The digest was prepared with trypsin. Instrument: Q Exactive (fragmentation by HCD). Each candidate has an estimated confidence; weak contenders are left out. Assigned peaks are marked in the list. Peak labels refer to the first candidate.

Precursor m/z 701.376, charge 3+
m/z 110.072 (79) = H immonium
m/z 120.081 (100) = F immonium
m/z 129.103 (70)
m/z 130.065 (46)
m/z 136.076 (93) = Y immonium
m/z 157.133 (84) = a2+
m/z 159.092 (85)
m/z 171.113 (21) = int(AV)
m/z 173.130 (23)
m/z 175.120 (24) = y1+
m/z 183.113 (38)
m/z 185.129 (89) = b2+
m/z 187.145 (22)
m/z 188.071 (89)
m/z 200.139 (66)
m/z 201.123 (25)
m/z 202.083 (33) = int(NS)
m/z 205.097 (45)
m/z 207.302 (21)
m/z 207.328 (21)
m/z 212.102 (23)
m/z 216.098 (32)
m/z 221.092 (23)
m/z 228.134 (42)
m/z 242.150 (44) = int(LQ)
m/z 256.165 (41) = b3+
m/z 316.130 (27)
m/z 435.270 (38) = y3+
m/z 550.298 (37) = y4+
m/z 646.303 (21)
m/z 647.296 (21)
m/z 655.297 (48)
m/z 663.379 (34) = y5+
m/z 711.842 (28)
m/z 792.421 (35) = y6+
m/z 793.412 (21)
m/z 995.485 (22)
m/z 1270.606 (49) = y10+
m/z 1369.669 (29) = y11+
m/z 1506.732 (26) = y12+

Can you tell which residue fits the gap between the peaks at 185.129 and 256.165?
The spacing comes out at 71.036. That corresponds to alanine (A), residue mass 71.037.

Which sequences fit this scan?
IAAVLQHVNSNYEIDLFR
Assignment confidence: high, 99%
Other candidates: -

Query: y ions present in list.
y1, y3, y4, y5, y6, y10, y11 and y12.

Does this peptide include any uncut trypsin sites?
None present.

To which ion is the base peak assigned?
The peak at m/z 120.081 is assigned to F immonium, which represents the immonium ion of phenylalanine.